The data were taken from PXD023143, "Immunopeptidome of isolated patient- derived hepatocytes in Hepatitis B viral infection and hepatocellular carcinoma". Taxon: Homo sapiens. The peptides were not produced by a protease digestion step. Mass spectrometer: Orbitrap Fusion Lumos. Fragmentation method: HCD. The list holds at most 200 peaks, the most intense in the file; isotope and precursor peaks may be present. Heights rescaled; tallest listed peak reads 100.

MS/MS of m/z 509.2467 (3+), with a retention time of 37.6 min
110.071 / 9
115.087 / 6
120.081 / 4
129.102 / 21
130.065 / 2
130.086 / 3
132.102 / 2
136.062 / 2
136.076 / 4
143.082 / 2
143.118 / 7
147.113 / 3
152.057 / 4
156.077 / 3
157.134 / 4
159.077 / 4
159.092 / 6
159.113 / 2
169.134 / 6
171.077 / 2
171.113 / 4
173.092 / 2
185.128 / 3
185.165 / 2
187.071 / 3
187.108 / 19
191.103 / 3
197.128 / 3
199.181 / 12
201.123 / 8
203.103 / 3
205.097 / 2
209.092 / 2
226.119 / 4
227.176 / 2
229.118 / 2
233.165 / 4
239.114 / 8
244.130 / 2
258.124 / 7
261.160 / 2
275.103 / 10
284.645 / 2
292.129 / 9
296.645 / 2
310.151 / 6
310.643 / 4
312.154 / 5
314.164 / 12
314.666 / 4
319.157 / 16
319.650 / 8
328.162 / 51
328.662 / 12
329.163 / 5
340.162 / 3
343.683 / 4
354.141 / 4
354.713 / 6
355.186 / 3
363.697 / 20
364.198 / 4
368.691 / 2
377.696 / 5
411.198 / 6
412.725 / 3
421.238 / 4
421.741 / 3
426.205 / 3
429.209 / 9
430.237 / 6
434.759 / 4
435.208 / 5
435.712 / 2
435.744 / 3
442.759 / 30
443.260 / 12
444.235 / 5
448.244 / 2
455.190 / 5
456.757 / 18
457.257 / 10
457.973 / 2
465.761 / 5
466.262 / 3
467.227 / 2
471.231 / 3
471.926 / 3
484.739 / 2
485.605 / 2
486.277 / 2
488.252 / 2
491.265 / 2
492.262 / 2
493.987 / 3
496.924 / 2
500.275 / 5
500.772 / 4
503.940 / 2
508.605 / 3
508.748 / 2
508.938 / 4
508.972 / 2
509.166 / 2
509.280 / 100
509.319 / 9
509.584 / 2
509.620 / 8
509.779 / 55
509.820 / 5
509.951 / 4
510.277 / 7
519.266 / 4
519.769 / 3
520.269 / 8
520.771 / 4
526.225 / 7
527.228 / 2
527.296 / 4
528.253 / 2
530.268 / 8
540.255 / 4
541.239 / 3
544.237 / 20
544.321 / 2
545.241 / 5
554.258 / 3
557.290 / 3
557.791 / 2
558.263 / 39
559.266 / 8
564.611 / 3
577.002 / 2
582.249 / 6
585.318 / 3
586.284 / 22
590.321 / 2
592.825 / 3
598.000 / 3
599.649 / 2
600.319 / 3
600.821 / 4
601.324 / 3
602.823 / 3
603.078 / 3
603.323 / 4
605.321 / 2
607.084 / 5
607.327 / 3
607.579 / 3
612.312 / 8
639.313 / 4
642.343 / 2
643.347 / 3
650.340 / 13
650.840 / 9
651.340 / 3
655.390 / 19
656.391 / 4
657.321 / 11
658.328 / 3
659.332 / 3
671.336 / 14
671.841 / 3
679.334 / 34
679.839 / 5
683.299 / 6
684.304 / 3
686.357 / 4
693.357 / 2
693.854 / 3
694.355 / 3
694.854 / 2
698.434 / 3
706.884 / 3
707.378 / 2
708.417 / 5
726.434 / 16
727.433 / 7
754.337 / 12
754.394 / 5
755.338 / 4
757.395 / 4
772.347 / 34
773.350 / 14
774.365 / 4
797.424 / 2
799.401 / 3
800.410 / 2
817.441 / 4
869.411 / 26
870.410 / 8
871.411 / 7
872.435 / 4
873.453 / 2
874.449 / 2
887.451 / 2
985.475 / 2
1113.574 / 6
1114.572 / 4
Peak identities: 191.103 = y2 +TA; 328.162 = y3 +H; 429.209 = y4 +T; 544.237 = y5 +D; 657.321 = y6 +I; 772.347 = y7 +D; 484.739 = y9 2+ +PV; 528.253 = y10 2+ +S; 187.071 = b2 +GE; 471.231 = b4 +RQ; 558.263 = b5 +S; 377.696 = b7 2+ +PV; 869.411 = b8 +D; 435.208 = b8 2+; 173.092 = y2-H2O; 310.151 = y3-H2O; 411.198 = y4-H2O; 526.225 = y5-H2O; 639.313 = y6-H2O; 754.337 = y7-H2O; 540.255 = b5-H2O; 541.239 = b5-NH3; 319.157 = b6-H2O 2+; 319.650 = b6-NH3 2+; 368.691 = b7-H2O 2+; 426.205 = b8-H2O 2+; 159.077 = a2; 530.268 = a5; 312.154 = internal PVD; 340.162 = internal THT; 354.141 = internal DTH; 455.190 = internal DTHT; 467.227 = internal IDTH; 110.071 = immonium H; 329.163 = y3 13C; 435.712 = b8 2+ 13C; 527.228 = y5-H2O 13C; 545.241 = y5 13C; 559.266 = b5 13C; 658.328 = y6 13C; 755.338 = y7-H2O 13C; 773.350 = y7 13C; 870.410 = b8 13C; 871.411 = b8 13C2
Plausible peptides:
  GERQSPVDIDTHTA (confidence 99%)
Modified residues: none
Chemical formula: C62H100N20O25
Error: +0.9 ppm
Source protein: Carbonic anhydrase 2 (CA2, P00918)
Residues: 25-38
Species: Homo sapiens
Observed mass: 1524.718 Da